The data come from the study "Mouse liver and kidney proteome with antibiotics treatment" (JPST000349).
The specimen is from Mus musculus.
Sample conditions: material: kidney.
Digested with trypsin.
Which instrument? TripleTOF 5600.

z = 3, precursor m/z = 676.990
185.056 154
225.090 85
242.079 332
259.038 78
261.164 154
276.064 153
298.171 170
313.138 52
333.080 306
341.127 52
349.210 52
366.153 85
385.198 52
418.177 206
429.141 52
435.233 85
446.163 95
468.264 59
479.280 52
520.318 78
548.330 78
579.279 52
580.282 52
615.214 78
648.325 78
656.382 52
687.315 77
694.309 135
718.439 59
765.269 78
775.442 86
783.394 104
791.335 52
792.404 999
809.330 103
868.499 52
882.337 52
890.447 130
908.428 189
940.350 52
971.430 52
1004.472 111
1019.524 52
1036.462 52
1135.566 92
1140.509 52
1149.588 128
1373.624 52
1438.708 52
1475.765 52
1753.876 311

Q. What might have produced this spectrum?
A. DC(cam)GIPLSHLQVDGGMTSNK, very high, 99%

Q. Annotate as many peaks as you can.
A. 580.282 [y5] | 694.309 [y7] | 809.330 [y8] | 908.428 [y9] | 1036.462 [y10] | 1373.624 [y13] | 687.315 [y13++] | 792.404 [y15++] | 1753.876 [y17] | 276.064 [b2] | 333.080 [b3] | 446.163 [b4] | 791.335 [y8-H2O] | 783.394 [y15-H2O++] | 298.171 [internal PLS]

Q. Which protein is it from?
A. Glycerol kinase (Gk, Q64516), residues 420 to 438.